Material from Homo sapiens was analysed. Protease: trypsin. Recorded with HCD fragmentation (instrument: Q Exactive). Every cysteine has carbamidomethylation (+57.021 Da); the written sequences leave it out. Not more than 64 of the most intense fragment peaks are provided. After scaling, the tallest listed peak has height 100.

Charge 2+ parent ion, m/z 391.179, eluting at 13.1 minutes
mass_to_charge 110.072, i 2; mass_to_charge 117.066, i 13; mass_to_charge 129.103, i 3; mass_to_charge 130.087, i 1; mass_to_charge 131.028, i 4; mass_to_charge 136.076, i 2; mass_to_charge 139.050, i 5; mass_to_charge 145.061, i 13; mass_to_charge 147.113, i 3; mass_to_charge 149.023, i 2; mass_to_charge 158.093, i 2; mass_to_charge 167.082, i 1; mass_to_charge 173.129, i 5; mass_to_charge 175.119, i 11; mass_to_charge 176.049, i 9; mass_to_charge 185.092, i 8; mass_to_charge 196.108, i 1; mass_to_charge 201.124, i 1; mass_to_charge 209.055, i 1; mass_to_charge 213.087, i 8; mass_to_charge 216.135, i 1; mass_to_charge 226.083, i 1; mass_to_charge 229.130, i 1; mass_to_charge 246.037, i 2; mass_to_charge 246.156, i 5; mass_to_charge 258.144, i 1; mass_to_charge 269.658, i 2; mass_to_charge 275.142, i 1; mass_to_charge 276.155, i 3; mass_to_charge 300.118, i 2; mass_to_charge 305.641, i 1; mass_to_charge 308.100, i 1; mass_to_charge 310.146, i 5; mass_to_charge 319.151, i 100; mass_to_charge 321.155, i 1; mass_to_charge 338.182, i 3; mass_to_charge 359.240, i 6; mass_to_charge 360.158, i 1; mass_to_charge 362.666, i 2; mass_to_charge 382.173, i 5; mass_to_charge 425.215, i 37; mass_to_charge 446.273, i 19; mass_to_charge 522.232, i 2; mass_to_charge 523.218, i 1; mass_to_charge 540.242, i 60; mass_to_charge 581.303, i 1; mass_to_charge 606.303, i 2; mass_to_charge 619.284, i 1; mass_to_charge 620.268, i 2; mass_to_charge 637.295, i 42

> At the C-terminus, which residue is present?
R = arginine.

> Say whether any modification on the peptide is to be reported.
No, nothing to report.

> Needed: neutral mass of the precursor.
Neutral mass = 2 × (m/z − 1.00728) = 780.343 Da.

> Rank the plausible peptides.
1) GSPDSYR	99%

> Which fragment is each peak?
175.119 (y1); 338.182 (y2); 425.215 (y3); 540.242 (y4); 637.295 (y5); 319.151 (y5 2+); 362.666 (y6 2+); 145.061 (b2); 158.093 (y1-NH3); 321.155 (y2-NH3); 522.232 (y4-H2O); 523.218 (y4-NH3); 619.284 (y5-H2O); 620.268 (y5-NH3); 310.146 (y5-H2O 2+); 117.066 (a2); 382.173 (precursor-H2O 2+); 167.082 (internal-SP-H2O); 185.092 (internal-SP); 213.087 (internal-PD); 300.118 (internal-SPD); 136.076 (immonium Y)

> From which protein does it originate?
Adenylosuccinate lyase (ADSL, P30566), residues 8 to 14.